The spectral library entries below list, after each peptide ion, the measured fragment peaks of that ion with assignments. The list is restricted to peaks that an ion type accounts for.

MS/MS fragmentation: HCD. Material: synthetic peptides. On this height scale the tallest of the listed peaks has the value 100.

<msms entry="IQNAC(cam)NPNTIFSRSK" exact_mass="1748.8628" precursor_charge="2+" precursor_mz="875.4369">
<msms>
  <Peak mz="225.123" int="10" assignment="b2-NH3"/>
  <Peak mz="242.149" int="38" assignment="b2"/>
  <Peak mz="243.107" int="7" assignment="int(QN)"/>
  <Peak mz="346.117" int="11" assignment="int(NAC(cam))"/>
  <Peak mz="356.193" int="23" assignment="b3"/>
  <Peak mz="390.247" int="8" assignment="y3"/>
  <Peak mz="427.229" int="20" assignment="b4"/>
  <Peak mz="460.159" int="6" assignment="int(NAC(cam)N)"/>
  <Peak mz="477.277" int="20" assignment="y4"/>
  <Peak mz="587.257" int="12" assignment="b5"/>
  <Peak mz="624.348" int="41" assignment="y5"/>
  <Peak mz="684.278" int="11" assignment="b6-NH3"/>
  <Peak mz="697.845" int="9" assignment="y12++"/>
  <Peak mz="701.307" int="15" assignment="b6"/>
  <Peak mz="737.432" int="14" assignment="y6"/>
  <Peak mz="746.352" int="18" assignment="y13-NH3++"/>
  <Peak mz="754.866" int="74" assignment="y13++"/>
  <Peak mz="809.893" int="6" assignment="y14-H2O++"/>
  <Peak mz="810.382" int="30" assignment="y14-NH3++"/>
  <Peak mz="818.896" int="38" assignment="y14++"/>
  <Peak mz="838.469" int="10" assignment="y7"/>
  <Peak mz="866.418" int="44" assignment="p-H2O++"/>
  <Peak mz="866.929" int="77" assignment="p-NH3++"/>
  <Peak mz="1032.560" int="8" assignment="y9-NH3"/>
  <Peak mz="1049.576" int="100" assignment="y9"/>
  <Peak mz="1126.516" int="6" assignment="b10"/>
  <Peak mz="1163.615" int="35" assignment="y10"/>
  <Peak mz="1256.589" int="6" assignment="b11-NH3"/>
  <Peak mz="1323.650" int="45" assignment="y11"/>
  <Peak mz="1394.679" int="25" assignment="y12"/>
  <Peak mz="1491.688" int="8" assignment="y13-NH3"/>
  <Peak mz="1508.716" int="53" assignment="y13"/>
</msms>
</msms>
ID confidence: very high, 99%

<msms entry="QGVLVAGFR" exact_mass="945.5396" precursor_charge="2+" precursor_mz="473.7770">
<msms>
  <Peak mz="158.092" int="1" assignment="a2"/>
  <Peak mz="168.077" int="5" assignment="b2-H2O"/>
  <Peak mz="169.061" int="2" assignment="b2-NH3"/>
  <Peak mz="175.119" int="2" assignment="y1"/>
  <Peak mz="185.165" int="3" assignment="int(VL-CO)"/>
  <Peak mz="186.087" int="6" assignment="b2"/>
  <Peak mz="213.160" int="3" assignment="int(VL)"/>
  <Peak mz="257.160" int="2" assignment="a3"/>
  <Peak mz="267.145" int="4" assignment="b3-H2O"/>
  <Peak mz="268.128" int="4" assignment="b3-NH3"/>
  <Peak mz="285.155" int="14" assignment="b3"/>
  <Peak mz="322.186" int="1" assignment="y2"/>
  <Peak mz="331.704" int="1" assignment="y6++"/>
  <Peak mz="379.208" int="12" assignment="y3"/>
  <Peak mz="381.213" int="14" assignment="b4-NH3"/>
  <Peak mz="398.240" int="2" assignment="b4"/>
  <Peak mz="433.221" int="1" assignment="y4-NH3"/>
  <Peak mz="450.246" int="53" assignment="y4"/>
  <Peak mz="464.771" int="100" assignment="p-H2O++"/>
  <Peak mz="479.297" int="1" assignment="b5-H2O"/>
  <Peak mz="480.282" int="5" assignment="b5-NH3"/>
  <Peak mz="549.314" int="31" assignment="y5"/>
  <Peak mz="662.398" int="29" assignment="y6"/>
  <Peak mz="761.466" int="8" assignment="y7"/>
  <Peak mz="818.489" int="6" assignment="y8"/>
</msms>
</msms>
ID confidence: very high, 99%

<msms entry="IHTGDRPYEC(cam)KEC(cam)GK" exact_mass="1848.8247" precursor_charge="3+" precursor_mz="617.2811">
<msms>
  <Peak mz="102.054" int="9" assignment="imm. E"/>
  <Peak mz="110.071" int="91" assignment="imm. H"/>
  <Peak mz="129.102" int="100" assignment="y1-H2O"/>
  <Peak mz="130.086" int="22" assignment="y1-NH3"/>
  <Peak mz="133.042" int="13" assignment="imm. C(cam)"/>
  <Peak mz="136.075" int="7" assignment="imm. Y"/>
  <Peak mz="147.112" int="19" assignment="y1"/>
  <Peak mz="186.122" int="8" assignment="y2-H2O"/>
  <Peak mz="204.134" int="18" assignment="y2"/>
  <Peak mz="221.103" int="10" assignment="int(HT-H2O)"/>
  <Peak mz="223.155" int="17" assignment="a2"/>
  <Peak mz="233.128" int="11" assignment="int(PY-CO)"/>
  <Peak mz="239.113" int="26" assignment="int(HT)"/>
  <Peak mz="251.150" int="59" assignment="b2"/>
  <Peak mz="261.124" int="6" assignment="int(PY)"/>
  <Peak mz="272.069" int="8" assignment="int(EC(cam)-H2O)"/>
  <Peak mz="290.080" int="11" assignment="int(EC(cam))"/>
  <Peak mz="364.164" int="45" assignment="y3"/>
  <Peak mz="430.206" int="9" assignment="int(TGDR)"/>
  <Peak mz="475.194" int="8" assignment="y4-H2O"/>
  <Peak mz="579.590" int="17" assignment="y14+++"/>
  <Peak mz="621.306" int="7" assignment="y5"/>
  <Peak mz="663.798" int="9" assignment="y10++"/>
  <Peak mz="749.824" int="15" assignment="y12++"/>
  <Peak mz="791.346" int="21" assignment="y13-H2O++"/>
  <Peak mz="800.350" int="55" assignment="y13++"/>
  <Peak mz="1170.484" int="9" assignment="y9"/>
</msms>
</msms>
ID confidence: very high, 99%

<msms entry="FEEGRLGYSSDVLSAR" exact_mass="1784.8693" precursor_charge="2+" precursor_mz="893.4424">
<msms>
  <Peak mz="175.119" int="14" assignment="y1"/>
  <Peak mz="316.160" int="6" assignment="y3-NH3"/>
  <Peak mz="333.186" int="4" assignment="y3"/>
  <Peak mz="545.340" int="73" assignment="y5"/>
  <Peak mz="619.285" int="7" assignment="b5"/>
  <Peak mz="670.809" int="4" assignment="b12++"/>
  <Peak mz="690.866" int="77" assignment="y13++"/>
  <Peak mz="746.370" int="5" assignment="y14-H2O++"/>
  <Peak mz="746.875" int="6" assignment="y14-NH3++"/>
  <Peak mz="755.385" int="100" assignment="y14++"/>
  <Peak mz="834.433" int="5" assignment="y8"/>
  <Peak mz="884.436" int="74" assignment="p-H2O++"/>
  <Peak mz="884.926" int="69" assignment="p-NH3++"/>
  <Peak mz="952.438" int="4" assignment="b8"/>
  <Peak mz="1054.520" int="10" assignment="y10"/>
  <Peak mz="1167.615" int="13" assignment="y11"/>
  <Peak mz="1241.552" int="61" assignment="b11"/>
  <Peak mz="1453.707" int="9" assignment="b13"/>
  <Peak mz="1611.767" int="11" assignment="b15"/>
</msms>
</msms>
ID confidence: very high, 99%

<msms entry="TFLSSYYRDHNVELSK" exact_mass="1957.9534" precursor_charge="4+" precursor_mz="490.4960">
<msms>
  <Peak mz="120.081" int="4" assignment="imm. F"/>
  <Peak mz="129.102" int="2" assignment="y1-H2O"/>
  <Peak mz="147.113" int="1" assignment="y1"/>
  <Peak mz="173.129" int="3" assignment="int(LS-CO)"/>
  <Peak mz="201.124" int="4" assignment="int(LS)"/>
  <Peak mz="221.129" int="50" assignment="a2"/>
  <Peak mz="233.165" int="4" assignment="int(FL-CO)"/>
  <Peak mz="249.123" int="16" assignment="b2"/>
  <Peak mz="261.160" int="2" assignment="int(FL)"/>
  <Peak mz="347.228" int="1" assignment="y3"/>
  <Peak mz="362.207" int="1" assignment="b3"/>
  <Peak mz="465.235" int="3" assignment="y15++++"/>
  <Peak mz="465.485" int="2" assignment="y15++++ 13C"/>
  <Peak mz="476.274" int="2" assignment="y4"/>
  <Peak mz="485.994" int="3" assignment="p-H2O++++"/>
  <Peak mz="486.245" int="3" assignment="p-NH3++++"/>
  <Peak mz="504.248" int="4" assignment="y12+++"/>
  <Peak mz="533.259" int="23" assignment="y13+++"/>
  <Peak mz="570.954" int="100" assignment="y14+++"/>
  <Peak mz="575.343" int="1" assignment="y5"/>
  <Peak mz="619.977" int="11" assignment="y15+++"/>
  <Peak mz="630.821" int="3" assignment="y10++"/>
  <Peak mz="689.383" int="1" assignment="y6"/>
  <Peak mz="712.353" int="4" assignment="y11++"/>
  <Peak mz="755.869" int="16" assignment="y12++"/>
  <Peak mz="790.377" int="1" assignment="y13-H2O++"/>
  <Peak mz="799.385" int="21" assignment="y13++"/>
  <Peak mz="809.422" int="2" assignment="y7-NH3"/>
</msms>
</msms>
ID confidence: very high, 99%